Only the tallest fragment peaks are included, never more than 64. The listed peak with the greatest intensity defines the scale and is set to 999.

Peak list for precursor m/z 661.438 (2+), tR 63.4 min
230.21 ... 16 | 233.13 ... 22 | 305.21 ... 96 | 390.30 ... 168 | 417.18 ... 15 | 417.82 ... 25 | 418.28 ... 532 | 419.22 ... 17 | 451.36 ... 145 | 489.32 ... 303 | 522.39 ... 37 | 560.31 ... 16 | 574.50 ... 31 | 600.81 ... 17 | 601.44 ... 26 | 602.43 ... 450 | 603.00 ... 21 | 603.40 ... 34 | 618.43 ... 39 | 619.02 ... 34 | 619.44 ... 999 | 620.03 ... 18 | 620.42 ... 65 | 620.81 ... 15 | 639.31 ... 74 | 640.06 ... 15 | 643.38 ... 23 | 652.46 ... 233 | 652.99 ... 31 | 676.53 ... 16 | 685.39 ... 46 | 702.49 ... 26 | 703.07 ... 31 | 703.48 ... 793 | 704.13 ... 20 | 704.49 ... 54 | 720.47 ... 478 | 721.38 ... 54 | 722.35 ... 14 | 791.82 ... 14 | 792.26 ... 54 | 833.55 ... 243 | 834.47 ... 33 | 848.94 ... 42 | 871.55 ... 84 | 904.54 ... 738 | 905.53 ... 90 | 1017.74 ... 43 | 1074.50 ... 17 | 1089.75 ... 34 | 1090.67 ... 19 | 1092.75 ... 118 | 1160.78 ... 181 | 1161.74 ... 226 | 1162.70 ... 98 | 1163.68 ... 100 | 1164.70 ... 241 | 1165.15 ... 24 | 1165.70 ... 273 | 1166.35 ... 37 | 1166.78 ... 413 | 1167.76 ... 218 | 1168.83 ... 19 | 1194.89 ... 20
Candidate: [+304.2071]-IALTPAK[+304.2071]
Certainty: confident
Also possible: -
PTMs: a TMTpro tag on the N-terminus and a TMTpro tag on K7 | Elemental formula: C49[13C]14H110N10[15N]4O15 | Calculated monoisotopic mass: 1320.8626 Da | Explained intensity: 66% | Backbone bonds with an ion: 6 of 6 | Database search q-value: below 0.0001 | Protein match: Outer membrane stress sensor protease DegS (KY5_2774, A0A291Q840) | Position in protein: 600-606 | Neutral mass: 1320.861 Da | Order not fixed by the main ion series: none
Peak identities: 451.36 y1 +K[+304.2071] | 522.39 y2 +A | 619.44 y3 +P | 720.47 y4 +T | 833.55 y5 +L | 904.54 y6 +A | 418.28 b1 +[+304.2071]-I | 489.32 b2 +A | 602.43 b3 +L | 703.48 b4 +T | 871.55 b6 +PA | 601.44 y3-18 | 702.49 y4-18 | 685.39 b4-18 | 390.30 a1 | 574.50 a3 | 652.46 p-18^2 | 419.22 b1 iso1 | 721.38 y4 iso1 | 834.47 y5 iso1 | 905.53 y6 iso1

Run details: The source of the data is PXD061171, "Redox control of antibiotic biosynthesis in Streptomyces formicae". The specimen is from Streptomyces formicae. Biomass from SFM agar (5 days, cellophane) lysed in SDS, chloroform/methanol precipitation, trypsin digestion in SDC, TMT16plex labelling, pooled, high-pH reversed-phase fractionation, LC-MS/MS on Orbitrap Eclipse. Sample details: material: whole-cell biomass; medium: SFM agar; time: 5 days growth. Cleavage enzyme: trypsin. The instrument was Orbitrap Eclipse, and the fragmentation method was CID. Fragment m/z values are accurate only to about 0.5.